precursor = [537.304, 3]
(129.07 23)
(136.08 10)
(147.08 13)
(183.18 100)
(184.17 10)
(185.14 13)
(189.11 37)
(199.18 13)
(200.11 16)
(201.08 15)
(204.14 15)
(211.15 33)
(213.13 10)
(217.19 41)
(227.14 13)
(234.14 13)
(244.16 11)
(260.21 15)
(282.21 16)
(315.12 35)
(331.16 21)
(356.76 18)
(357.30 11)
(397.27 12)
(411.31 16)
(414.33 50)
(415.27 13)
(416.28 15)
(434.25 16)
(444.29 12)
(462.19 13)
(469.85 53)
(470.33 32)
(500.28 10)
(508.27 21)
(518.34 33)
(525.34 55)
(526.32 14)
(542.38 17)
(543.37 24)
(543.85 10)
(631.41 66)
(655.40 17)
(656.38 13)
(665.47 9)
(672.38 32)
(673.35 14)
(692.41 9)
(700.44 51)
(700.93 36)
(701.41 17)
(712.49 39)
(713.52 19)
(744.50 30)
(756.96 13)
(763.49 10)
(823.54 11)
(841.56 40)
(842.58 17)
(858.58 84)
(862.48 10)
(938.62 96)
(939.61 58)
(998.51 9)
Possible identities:
1. PIAENFPEGLKPLGK	0.99
Organism: Nitrosopumilus maritimus
Observed mass: 1608.890 Da
Stretches of unproven order: G9-L10, P12-L13
Ion assignments:
ion	m/z
y1+	147.08
y2+	204.14
y4+	414.33
y5+	542.38
y7+	712.49
y7++	356.76
y8+	841.56
y9+	938.62
y9++	469.85
y10++	543.37
y13++	700.44
y14++	756.96
b2+	211.15
b3+	282.21
b4+	411.31
b5+	525.34
b6+	672.38
y4-NH3+	397.27
y8-H2O+	823.54
b5-NH3+	508.27
a2+	183.18
y6+ or b6-NH3+	655.40
y4+ iso1	415.27
b5+ iso1	526.32
b6+ iso1	673.35
y7+ iso1	713.52
y8+ iso1	842.58
y9+ iso1	939.61

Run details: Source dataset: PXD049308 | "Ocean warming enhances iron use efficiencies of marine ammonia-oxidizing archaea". Origin (species): Nitrosopumilus maritimus SCM1. The proteins underwent trypsin digestion. The data come from Orbitrap Fusion. Low-resolution MS/MS; allow 0.5 m/z on fragment masses.